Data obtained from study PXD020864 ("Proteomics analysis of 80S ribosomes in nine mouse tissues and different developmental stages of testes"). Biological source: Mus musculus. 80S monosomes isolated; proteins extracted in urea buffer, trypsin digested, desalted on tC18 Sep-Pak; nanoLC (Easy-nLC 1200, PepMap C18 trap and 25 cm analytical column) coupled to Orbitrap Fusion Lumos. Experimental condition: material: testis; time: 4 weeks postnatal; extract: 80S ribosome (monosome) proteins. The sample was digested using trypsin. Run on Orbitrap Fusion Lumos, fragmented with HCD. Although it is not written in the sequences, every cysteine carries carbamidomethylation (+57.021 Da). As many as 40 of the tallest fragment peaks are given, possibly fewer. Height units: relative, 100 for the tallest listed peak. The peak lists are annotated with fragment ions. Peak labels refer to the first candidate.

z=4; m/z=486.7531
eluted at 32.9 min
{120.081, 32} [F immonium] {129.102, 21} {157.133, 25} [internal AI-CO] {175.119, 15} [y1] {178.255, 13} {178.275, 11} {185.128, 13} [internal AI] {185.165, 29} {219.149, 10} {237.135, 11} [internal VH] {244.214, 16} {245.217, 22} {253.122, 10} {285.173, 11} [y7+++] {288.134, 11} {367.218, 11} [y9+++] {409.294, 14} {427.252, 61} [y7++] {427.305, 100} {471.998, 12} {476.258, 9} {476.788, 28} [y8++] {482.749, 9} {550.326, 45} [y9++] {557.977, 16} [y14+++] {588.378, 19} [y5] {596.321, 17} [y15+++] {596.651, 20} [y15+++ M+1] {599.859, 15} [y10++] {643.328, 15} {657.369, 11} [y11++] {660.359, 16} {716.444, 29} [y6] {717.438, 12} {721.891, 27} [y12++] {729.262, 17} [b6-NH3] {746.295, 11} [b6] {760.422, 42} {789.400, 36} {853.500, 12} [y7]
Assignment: [Carbamyl]-NDTKEDVFVHQTAIKR
Estimated probability: 0.75
Alternative assignments: NDTK[Carbamyl]EDVFVHQTAIKR (prob. 0.05)